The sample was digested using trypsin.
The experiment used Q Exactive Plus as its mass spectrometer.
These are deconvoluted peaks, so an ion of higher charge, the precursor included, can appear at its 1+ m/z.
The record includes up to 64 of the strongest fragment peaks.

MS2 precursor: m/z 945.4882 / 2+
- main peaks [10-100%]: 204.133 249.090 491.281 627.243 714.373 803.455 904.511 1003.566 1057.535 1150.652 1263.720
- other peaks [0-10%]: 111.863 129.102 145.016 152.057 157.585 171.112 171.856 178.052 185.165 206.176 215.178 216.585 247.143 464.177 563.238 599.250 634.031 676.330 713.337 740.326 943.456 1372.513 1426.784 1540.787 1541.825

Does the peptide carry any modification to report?
Yes; oxidation on M1.

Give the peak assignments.
204.133 = y2; 491.281 = y5; 803.455 = y9; 904.511 = y10; 1003.566 = y11; 1150.652 = y12; 1263.720 = y13; 1426.784 = y14; 249.090 = b2; 464.177 = b4; 627.243 = b5; 740.326 = b6; 129.102 = y1-H2O; 676.330 = b6-CH4SO; 599.250 = a5; 171.112 = internal-LG; 247.143 = internal-FV

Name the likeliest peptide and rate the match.
- M(ox)TTNYIFVTGGVVSSLGK (prob. 99%)

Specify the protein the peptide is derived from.
CTP synthase (pyrG, P0A7E7), residues 1 to 18.

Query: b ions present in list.
b2, b4, b5 and b6.